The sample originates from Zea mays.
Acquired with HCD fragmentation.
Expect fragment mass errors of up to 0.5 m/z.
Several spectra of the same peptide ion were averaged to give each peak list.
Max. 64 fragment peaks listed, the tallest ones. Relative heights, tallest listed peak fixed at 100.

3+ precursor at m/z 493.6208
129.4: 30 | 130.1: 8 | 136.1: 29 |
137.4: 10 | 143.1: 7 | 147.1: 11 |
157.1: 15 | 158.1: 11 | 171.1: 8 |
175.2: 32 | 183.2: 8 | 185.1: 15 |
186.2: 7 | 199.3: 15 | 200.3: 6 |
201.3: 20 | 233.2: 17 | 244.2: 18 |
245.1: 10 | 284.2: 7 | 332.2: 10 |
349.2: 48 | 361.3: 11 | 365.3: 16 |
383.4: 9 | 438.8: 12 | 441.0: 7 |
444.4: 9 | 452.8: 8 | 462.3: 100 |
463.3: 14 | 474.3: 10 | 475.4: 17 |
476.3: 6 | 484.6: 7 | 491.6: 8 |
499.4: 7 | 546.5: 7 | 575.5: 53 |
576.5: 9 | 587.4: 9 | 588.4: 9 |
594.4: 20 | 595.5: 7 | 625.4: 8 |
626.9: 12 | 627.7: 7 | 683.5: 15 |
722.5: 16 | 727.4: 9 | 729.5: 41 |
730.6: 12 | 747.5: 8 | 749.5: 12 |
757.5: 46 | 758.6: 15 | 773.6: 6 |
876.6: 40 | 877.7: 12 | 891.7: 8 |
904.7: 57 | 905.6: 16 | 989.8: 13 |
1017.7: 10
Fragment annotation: 175.2: y1+; 349.2: y3+; 462.3: y4+; 575.5: y5+; 722.5: y6+; 626.9: y11++; 683.5: y12++; 383.4: b3+; 594.4: b6+; 757.5: b7+; 904.7: b8+; 452.8: b8++; 1017.7: b9+; 244.2: y2-H2O+; 332.2: y3-NH3+; 365.3: b3-H2O+; 199.3: a2+; 136.1: imm. Y; 576.5: y5+ 13C; 595.5: b6+ 13C; 758.6: b7+ 13C; 905.6: b8+ 13C
Call: ILRPGGYFIISSR [very strong]
Molecular formula: C69H111N19O17
Intensity explained: 53%
Backbone bonds with an ion: 9 of 12
Stretches of unproven order: P4-G6